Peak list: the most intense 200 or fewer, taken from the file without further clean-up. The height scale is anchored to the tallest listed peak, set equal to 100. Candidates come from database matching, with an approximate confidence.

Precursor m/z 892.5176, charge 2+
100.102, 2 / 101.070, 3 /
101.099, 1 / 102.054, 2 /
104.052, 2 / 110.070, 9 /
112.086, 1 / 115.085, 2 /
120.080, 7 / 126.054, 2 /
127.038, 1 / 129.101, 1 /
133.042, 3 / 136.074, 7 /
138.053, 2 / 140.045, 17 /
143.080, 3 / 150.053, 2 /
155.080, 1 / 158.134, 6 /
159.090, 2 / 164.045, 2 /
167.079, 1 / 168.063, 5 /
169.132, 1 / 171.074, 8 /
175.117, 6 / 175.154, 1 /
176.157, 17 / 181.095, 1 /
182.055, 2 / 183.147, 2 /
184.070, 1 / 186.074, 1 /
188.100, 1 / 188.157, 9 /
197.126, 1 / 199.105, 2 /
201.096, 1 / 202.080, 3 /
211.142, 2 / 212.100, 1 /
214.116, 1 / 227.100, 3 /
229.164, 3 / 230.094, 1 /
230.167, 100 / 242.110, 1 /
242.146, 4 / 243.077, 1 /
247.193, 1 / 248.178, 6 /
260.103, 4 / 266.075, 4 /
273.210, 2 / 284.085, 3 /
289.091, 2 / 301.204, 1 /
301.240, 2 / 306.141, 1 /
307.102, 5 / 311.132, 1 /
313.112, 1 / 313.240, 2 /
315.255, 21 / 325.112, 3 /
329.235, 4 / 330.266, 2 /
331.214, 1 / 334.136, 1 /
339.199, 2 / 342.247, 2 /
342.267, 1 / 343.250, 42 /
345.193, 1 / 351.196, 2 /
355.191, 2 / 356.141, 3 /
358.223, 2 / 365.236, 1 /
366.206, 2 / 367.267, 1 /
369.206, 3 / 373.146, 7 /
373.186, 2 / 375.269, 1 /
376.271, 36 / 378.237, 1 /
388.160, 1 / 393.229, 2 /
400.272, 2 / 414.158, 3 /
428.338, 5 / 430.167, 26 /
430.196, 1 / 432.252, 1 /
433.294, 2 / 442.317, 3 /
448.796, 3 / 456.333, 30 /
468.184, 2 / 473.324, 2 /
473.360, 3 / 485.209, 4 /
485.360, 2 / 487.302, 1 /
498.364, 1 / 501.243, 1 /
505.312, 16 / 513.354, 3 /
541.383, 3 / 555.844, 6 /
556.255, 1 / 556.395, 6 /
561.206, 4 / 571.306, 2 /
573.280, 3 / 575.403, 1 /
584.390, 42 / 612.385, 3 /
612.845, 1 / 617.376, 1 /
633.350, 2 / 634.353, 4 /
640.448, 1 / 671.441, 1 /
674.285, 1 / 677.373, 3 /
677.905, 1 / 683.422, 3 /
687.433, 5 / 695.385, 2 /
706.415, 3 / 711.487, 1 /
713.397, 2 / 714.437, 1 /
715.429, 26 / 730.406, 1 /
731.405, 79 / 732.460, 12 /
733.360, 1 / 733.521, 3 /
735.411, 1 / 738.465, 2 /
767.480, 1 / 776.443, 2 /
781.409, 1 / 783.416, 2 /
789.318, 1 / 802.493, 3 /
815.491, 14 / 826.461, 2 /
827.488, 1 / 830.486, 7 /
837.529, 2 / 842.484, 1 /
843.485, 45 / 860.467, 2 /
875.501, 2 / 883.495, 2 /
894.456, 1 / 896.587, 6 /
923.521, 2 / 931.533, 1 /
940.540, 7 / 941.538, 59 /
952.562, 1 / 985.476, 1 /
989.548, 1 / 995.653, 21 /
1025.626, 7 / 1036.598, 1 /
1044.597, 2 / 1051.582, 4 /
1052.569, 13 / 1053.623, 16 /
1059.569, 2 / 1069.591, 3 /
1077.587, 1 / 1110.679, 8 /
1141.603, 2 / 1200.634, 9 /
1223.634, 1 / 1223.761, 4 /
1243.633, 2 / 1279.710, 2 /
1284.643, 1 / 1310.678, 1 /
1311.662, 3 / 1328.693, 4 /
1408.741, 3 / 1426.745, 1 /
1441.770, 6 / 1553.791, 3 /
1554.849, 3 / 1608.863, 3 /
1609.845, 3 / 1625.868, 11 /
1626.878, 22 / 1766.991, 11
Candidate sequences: {"(+229.16)-LLQMQPLPEEK(+229.16)": 0.99}
Modified residues: a TMT 6/10/11-plex tag on the N-terminus and a TMT 6/10/11-plex tag on K11
Error: -6.3 ppm
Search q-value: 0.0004
Order not fixed by the main ion series: none
Peak annotations: {"101.070": "imm(Q)", "102.054": "imm(E)", "104.052": "imm(M)", "183.147": "int. PL-CO", "199.105": "int. PE-CO", "211.142": "int. PL", "227.100": "int. PE", "230.167": "intact tag", "242.146": "int. LQ", "260.103": "int. QM", "315.255": "a1", "339.199": "int. QPL", "343.250": "b1", "356.141": "int. PEE", "373.186": "int. LQM", "376.271": "y1", "388.160": "int. QMQ", "428.338": "a2", "456.333": "b2", "485.209": "int. QMQP", "487.302": "y2-H2O", "501.243": "int. LQMQ", "505.312": "y2", "556.395": "a3", "584.390": "b3", "634.353": "y3", "687.433": "a4", "713.397": "y4-H2O", "715.429": "b4", "731.405": "y4", "815.491": "a5", "826.461": "b5-NH3", "843.485": "b5", "940.540": "b6", "941.538": "y6", "1025.626": "a7", "1036.598": "b7-NH3", "1051.582": "y7-H2O", "1052.569": "y7-NH3", "1053.623": "b7", "1069.591": "y7", "1200.634": "y8", "1279.710": "b9", "1310.678": "y9-H2O", "1311.662": "y9-NH3", "1328.693": "y9", "1408.741": "b10", "1441.770": "y10"}

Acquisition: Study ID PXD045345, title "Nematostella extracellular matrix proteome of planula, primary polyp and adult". Sample: Nematostella vectensis. Sample details: material: decellularized mesoglea (extracellular matrix). Digest: trypsin. Mass spectrometer: Q Exactive.